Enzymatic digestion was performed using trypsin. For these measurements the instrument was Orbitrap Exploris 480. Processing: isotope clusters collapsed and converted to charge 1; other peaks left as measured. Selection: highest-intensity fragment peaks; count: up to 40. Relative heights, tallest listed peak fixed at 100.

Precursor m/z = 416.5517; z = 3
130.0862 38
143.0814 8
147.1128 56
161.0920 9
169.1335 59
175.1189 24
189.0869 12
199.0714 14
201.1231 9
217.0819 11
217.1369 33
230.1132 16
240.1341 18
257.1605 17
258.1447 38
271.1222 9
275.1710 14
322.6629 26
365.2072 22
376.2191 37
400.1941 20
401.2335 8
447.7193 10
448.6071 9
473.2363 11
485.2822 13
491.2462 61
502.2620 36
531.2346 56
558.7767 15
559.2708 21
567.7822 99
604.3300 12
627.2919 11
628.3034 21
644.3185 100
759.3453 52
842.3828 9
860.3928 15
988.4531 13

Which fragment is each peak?
147.1128 is y1, 275.1710 is y2, 376.2191 is y3, 491.2462 is y4, 604.3300 is y5, 502.2620 is y8²⁺, 567.7822 is y9²⁺, 401.2335 is b3, 201.1231 is b3²⁺, 644.3185 is b5, 322.6629 is b5²⁺, 130.0862 is y1-NH3, 257.1605 is y2-H2O, 258.1447 is y2-NH3, 473.2363 is y4-H2O, 558.7767 is y9-H2O²⁺, 559.2708 is y9-NH3²⁺, 627.2919 is b5-NH3, 217.1369 is a2, 189.0869 is int DT-CO, 199.0714 is int DT-H2O, 217.0819 is int DT, 230.1132 is int TQ, 400.1941 is int RQD, 531.2346 is int MRQD

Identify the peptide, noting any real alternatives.
LMRQDIDTQK
Est. probability: 0.99